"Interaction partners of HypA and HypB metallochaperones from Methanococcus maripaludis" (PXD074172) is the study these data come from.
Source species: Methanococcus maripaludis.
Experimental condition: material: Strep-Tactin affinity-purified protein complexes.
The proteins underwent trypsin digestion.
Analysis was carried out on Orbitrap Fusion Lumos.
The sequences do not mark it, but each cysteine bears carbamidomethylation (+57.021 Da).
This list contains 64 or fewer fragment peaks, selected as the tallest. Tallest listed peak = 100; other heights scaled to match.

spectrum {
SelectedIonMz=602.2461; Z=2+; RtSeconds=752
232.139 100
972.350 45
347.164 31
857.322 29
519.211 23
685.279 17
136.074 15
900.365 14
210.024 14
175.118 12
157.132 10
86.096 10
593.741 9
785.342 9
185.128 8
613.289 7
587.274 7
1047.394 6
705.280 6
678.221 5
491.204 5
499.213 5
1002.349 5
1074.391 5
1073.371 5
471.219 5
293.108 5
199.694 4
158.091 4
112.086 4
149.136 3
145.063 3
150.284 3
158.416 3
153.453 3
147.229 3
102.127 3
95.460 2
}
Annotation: 175.12 is y1 +R | 232.14 is y2 +G | 347.16 is y3 +D | 519.21 is y5 +GD | 705.28 is y7 +AD | 185.13 is b2 +IA | 499.21 is b4 +YE(na) | 685.28 is b6 +AD | 857.32 is b8 +GD | 972.35 is b9 +D | 158.09 is y1-NH3 | 1073.37 is y10-NH3 | 157.13 is a2 | 471.22 is a4 | 86.10 is imm(L/I) | 112.09 is imm(R-NH3) | 136.07 is imm(Y)
Sequence: IAYEADGDDGR and a sodium ion in place of a proton (+21.982 Da), position not fixed by the fragments, 90%
Precursor neutral mass: 1202.478 Da